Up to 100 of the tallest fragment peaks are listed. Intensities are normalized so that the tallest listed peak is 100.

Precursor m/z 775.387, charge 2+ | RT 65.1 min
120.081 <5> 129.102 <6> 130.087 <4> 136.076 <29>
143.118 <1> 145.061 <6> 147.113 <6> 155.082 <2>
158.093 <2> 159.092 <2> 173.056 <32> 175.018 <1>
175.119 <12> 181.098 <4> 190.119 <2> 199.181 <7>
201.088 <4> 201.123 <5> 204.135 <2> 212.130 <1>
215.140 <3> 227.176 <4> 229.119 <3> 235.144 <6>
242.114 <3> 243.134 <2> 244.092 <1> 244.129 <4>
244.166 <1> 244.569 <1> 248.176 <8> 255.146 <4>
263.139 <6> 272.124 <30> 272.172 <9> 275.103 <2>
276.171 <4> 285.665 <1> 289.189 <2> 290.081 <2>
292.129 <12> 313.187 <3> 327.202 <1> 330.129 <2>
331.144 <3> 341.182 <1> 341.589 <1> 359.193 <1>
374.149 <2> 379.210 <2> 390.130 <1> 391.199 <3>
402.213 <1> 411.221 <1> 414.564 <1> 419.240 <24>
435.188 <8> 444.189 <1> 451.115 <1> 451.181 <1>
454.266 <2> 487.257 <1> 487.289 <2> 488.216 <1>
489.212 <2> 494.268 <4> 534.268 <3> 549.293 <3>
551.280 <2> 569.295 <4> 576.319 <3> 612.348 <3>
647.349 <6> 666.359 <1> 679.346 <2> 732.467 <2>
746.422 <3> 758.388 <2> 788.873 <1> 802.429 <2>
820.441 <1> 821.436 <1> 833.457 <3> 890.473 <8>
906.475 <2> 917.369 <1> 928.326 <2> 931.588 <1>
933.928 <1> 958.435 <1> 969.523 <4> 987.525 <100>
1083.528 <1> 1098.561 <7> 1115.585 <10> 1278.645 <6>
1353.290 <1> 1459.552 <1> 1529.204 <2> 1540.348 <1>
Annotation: 120.081 = imm F; 136.076 = imm Y; 145.061 = a1; 155.082 = int PG; 158.093 = y1-NH3; 173.056 = b1; 175.119 = y1; 201.123 = int LD-CO; 229.119 = int LD; 235.144 = int VY-CO; 242.114 = int PGS; 244.129 = a2; 255.146 = y2-NH3; 263.139 = int VY; 272.124 = b2; 272.172 = y2; 292.129 = int YQ; 341.182 = int PGSV; 391.199 = int VYQ; 402.213 = y3-NH3; 419.240 = y3; 435.188 = b3; 454.266 = int PGSVL; 494.268 = y9++; 534.268 = y4; 549.293 = y10-H2O++; 569.295 = int PGSVLD; 647.349 = y5; 746.422 = y6; 833.457 = y7; 890.473 = y8; 969.523 = y9-H2O; 987.525 = y9; 1098.561 = y10-NH3; 1115.585 = y10; 1278.645 = y11
Call: [+43.0058]-EVYQPGSVLDFPR (very high)
Modifications: carbamylation on the N-terminus
Calculated mass: 1548.7573 Da
Intensity explained: 72%
Bonds covered: 12 of 12
Species: Homo sapiens
Precursor neutral mass: 1548.759 Da
Residues the ladder does not order: none

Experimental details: The sample under study is from Homo sapiens. Experimental condition: clinical group: histologically normal; time: adult; material: CD4+ T cells; extract: basic reversed-phase peptide fractionation; method: basic reversed-phase fractionation, LTQ Orbitrap Elite; fraction: 10. The peptides result from digestion with trypsin. Fragmented by HCD.